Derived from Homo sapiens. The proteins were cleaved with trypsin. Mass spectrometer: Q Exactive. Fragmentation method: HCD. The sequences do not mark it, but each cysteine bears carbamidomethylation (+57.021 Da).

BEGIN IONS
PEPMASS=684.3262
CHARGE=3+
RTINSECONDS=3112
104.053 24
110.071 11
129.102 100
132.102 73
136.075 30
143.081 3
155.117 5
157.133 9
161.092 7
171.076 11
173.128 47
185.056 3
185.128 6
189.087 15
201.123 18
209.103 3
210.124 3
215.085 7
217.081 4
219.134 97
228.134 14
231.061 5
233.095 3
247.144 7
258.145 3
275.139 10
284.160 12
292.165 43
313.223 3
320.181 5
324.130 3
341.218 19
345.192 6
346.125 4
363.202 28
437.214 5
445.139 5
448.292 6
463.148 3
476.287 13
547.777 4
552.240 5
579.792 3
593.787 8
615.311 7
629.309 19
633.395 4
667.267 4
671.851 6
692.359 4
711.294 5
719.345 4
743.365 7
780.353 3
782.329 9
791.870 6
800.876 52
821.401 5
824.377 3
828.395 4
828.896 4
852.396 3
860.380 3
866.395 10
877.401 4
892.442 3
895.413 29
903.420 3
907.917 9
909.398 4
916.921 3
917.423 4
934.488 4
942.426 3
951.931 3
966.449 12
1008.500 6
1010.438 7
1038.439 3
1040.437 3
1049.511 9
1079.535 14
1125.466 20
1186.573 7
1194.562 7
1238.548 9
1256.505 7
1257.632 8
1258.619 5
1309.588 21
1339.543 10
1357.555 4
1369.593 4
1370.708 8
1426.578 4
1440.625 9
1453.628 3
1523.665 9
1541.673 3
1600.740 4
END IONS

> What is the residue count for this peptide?
Number of residues: 18.

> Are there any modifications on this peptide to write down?
Yes, the peptide is modified: deamidation on N13.

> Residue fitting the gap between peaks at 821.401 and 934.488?
It works out to 113.087, which fits leucine or isoleucine (L/I) (residue mass 113.084).

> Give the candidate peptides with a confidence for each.
YKAISEELDHALN(deam)DMTSI [very high]

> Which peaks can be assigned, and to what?
immonium M 104.053
immonium H 110.071
y1 132.102
immonium Y 136.075
int(AI-28) 157.133
int(TS-28) 161.092
int(TS-18) 171.076
int(AI) 185.128
int(TS) 189.087
y2-18 201.123
int(HA) 209.103
int(MT-18) 215.085
int(SE) 217.081
y2 219.134
int(N(deam)D) 231.061
int(MT) 233.095
b2-17 275.139
b2 292.165
int(KAI) 313.223
y3 320.181
int(DHA) 324.130
b3-18 345.192
int(SEE) 346.125
b3 363.202
int(LDHA) 437.214
a4 448.292
int(N(deam)DMT) 463.148
b4 476.287
b10^2+ 593.787
b11^2+ 629.309
b6 692.359
b13^2+ 743.365
b14-18^2+ 791.870
b14^2+ 800.876
b7 821.401
b15^2+ 866.395
b16-18^2+ 907.917
b16^2+ 916.921
b16^2+ 13C 917.423
b8 934.488
b17-17^2+ 951.931
b9 1049.511
b10 1186.573
b14 1600.740

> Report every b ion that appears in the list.
b2, b3, b4, b6, b7, b8, b9, b10, b11, b13, b14, b15 and b16.

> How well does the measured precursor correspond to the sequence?
By calculation the m/z is 684.3261, which means an error of +0.1 ppm.